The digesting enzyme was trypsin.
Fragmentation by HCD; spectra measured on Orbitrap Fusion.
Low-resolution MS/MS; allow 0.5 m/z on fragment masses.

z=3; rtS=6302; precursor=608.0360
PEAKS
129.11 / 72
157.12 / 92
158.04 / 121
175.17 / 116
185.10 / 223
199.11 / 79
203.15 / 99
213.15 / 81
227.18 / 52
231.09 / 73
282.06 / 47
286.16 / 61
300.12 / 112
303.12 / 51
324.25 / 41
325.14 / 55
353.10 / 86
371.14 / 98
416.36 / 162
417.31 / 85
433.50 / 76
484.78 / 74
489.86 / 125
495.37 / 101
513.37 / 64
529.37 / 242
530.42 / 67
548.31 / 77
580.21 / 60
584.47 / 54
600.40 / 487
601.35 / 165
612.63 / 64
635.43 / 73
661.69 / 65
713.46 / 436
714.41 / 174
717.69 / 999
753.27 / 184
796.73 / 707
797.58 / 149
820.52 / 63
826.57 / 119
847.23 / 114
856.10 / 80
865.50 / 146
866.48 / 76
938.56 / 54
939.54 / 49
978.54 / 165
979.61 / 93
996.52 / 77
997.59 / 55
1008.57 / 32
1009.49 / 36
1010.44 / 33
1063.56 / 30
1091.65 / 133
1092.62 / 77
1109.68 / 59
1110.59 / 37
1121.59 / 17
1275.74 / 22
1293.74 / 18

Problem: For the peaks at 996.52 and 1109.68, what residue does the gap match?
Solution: Subtraction gives 113.16, which matches the residue mass of leucine or isoleucine (L/I) (113.08).

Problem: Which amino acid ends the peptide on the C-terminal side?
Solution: Arginine, symbol R.

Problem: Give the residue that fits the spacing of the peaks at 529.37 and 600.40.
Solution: The residue matching the gap of 71.03 is alanine (A), residue mass 71.04.

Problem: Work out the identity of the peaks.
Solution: 175.17 y1 +R, 303.12 y2 +Q, 416.36 y3 +L, 529.37 y4 +L, 600.40 y5 +A, 713.46 y6 +L, 826.57 y7 +L, 612.63 y10^2 +RQL, 717.69 y12^2 +PL, 753.27 y13^2 +A, 796.73 y14^2 +S, 847.23 y15^2 +T, 231.09 b2 +ET, 996.52 b9, 1109.68 b10 +L, 1293.74 b12 +LA, 157.12 y1-H2O, 158.04 y1-NH3, 286.16 y2-NH3, 213.15 b2-H2O, 300.12 b3-H2O, 371.14 b4-H2O, 865.50 b8-H2O, 978.54 b9-H2O, 489.86 b9-H2O^2, 1091.65 b10-H2O, 1275.74 b12-H2O, 203.15 a2, 530.42 y4 13C, 601.35 y5 13C, 714.41 y6 13C, 979.61 b9-H2O 13C, 997.59 b9 13C, 1110.59 b10 13C

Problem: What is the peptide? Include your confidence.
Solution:
- ETSAPLRQLLLALLQR | 99%

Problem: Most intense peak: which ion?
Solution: m/z 717.69 corresponds to y12^2, i.e. the last 12 residues (PLRQLLLALLQR), charge 2+.

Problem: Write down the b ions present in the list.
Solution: b2, b9, b10 and b12.

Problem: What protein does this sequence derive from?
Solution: Serine/threonine-protein kinase ULK1 (Ulk1, O70405), residues 246 to 261.